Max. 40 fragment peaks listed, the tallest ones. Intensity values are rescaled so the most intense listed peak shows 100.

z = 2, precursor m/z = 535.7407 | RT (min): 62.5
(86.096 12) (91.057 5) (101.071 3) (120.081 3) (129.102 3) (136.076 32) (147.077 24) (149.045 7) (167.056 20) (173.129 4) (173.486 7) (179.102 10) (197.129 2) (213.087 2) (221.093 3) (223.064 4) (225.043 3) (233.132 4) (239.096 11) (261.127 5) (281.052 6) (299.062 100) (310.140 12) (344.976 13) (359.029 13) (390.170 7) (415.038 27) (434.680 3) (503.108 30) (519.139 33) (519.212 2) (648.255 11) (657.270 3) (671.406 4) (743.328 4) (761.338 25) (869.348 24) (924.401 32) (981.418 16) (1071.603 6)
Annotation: 147.077 is y2 +GA | 310.140 is y3 +Y | 261.127 is b2 +M(+15.99)L | 390.170 is b3 +E | 519.212 is b4 +E | 648.255 is b5 +E | 761.338 is b6 +I | 924.401 is b7 +Y | 981.418 is b8 +G | 197.129 is b2-CH4SO | 743.328 is b6-H2O | 233.132 is a2 | 86.096 is immonium L/I | 136.076 is immonium Y
Candidate sequences:
  M(+15.99)LEEEIYGA (confidence 0.99)
Elemental formula: C46H71N9O18S
Explained intensity: 35%
From protein: Histone acetyltransferase KAT2A (KAT2A, Q92830)
Observed mass: 1069.467 Da

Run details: The sample was prepared from Homo sapiens. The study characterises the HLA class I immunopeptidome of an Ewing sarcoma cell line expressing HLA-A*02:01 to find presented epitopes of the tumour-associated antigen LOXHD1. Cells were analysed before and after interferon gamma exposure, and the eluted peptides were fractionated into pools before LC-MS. Experimental condition: run type: fraction series; strain: SK-N-MC expressing HLA-A*02:01; material: cells; health: Ewing sarcoma; treatment: untreated; extract: HLA class I peptides (bb7.2 immunoprecipitation); fraction: 9. Which protease was used? None; the peptides were measured undigested. Instrument: Orbitrap Fusion.